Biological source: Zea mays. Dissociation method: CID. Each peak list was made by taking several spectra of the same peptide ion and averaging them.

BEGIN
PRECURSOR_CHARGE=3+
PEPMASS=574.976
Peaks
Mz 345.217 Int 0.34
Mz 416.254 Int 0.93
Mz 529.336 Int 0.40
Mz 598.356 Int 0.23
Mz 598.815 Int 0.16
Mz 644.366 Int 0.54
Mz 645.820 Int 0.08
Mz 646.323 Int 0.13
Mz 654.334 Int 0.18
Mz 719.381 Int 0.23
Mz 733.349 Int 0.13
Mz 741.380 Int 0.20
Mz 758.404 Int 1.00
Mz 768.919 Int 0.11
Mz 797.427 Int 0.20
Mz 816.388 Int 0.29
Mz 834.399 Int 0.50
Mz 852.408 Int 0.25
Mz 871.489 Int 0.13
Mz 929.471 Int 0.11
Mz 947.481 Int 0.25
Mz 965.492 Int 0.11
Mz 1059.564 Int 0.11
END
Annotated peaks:
- y3 +IGR, 345.217
- y4 +A, 416.254
- y5 +L, 529.336
- y6 +N[+0.9840], 644.366
- y7 +N, 758.404
- y8 +I, 871.489
- y10 +ST, 1059.564
- y11++ +H, 598.815
- y13++ +IQ, 719.381
- y14++ +V, 768.919
- y15++ +G, 797.427
- b8, 852.408
- b9 +I, 965.492
- b12++ +NN[+0.9840]L, 654.334
- y7-NH3, 741.380
- b6-H2O, 646.323
- b7-H2O, 733.349
- b8-H2O, 834.399
- b9-H2O, 947.481
- b12-NH3++, 645.820
Call: EGVIQHSTINN[+0.9840]LAIGR
ID confidence: confident
Competing matches: nothing close
Monoisotopic mass: 1721.9060 Da
Residues the ladder does not order: I4-Q5, S7-T8, I14-R16